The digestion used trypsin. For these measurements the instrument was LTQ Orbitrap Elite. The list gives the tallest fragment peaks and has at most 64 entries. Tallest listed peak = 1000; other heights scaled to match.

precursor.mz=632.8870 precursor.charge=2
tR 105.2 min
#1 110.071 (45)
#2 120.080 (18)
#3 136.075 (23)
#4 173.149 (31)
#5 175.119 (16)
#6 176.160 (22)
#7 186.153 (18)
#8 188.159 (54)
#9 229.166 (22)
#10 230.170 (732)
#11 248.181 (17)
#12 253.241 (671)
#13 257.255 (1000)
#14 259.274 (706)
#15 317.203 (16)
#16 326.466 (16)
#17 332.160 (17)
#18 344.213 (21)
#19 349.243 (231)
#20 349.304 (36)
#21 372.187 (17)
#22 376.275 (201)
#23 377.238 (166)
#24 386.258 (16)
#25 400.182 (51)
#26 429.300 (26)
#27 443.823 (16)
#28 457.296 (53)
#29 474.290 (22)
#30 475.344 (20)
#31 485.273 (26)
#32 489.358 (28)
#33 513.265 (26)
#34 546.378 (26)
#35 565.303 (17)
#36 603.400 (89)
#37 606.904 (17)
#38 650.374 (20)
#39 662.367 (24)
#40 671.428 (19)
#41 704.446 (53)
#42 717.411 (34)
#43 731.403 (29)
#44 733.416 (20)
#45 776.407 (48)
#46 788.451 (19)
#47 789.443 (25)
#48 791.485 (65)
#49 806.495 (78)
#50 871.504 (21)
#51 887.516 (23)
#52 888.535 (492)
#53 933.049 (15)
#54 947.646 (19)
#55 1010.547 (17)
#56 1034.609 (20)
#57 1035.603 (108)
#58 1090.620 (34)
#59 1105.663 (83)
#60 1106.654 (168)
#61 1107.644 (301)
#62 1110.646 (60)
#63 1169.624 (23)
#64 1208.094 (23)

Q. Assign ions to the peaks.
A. 376.275 y_1, 489.358 y_2, 603.400 y_3, 704.446 y_4, 791.485 y_5, 888.535 y_6, 377.238 b_1, 474.290 b_2, 662.367 b_4, 776.407 b_5, 344.213 y_4-17^2, 349.243 a_1, 400.182 int PSTN, 513.265 int PSTNI, 120.080 imm. F, 230.170 cleaved tag

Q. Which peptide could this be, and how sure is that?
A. [+229.1629]-FPSTNIK[+229.1629], confident

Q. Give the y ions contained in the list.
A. y1, y2, y3, y4, y5 and y6.

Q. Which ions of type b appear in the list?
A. b1, b2, b4 and b5.

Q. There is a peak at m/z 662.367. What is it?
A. The ion observed at m/z 662.367 is b_4. It represents the first 4 residues (FPST), charge 1+.

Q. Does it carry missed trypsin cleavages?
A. Missed cleavages: none.